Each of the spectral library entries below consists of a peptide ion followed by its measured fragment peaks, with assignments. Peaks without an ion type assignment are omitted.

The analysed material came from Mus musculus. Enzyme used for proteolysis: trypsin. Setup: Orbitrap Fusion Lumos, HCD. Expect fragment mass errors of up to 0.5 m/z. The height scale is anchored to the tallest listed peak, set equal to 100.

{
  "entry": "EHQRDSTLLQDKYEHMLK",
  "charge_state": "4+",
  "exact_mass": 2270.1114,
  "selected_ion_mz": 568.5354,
  "peaks": [[129.08, 8, "y1-H2O"], [136.10, 9, "imm. Y"], [147.16, 5, "y1"], [249.18, 5, "b2-H2O"], [260.18, 3, "y2"], [267.13, 5, "b2"], [410.83, 4, "y6^2"], [564.29, 100, "precursor-H2O^4"], [669.20, 16, "y16^3"], [820.43, 4, "y6"]]
}
Confidence: 0.99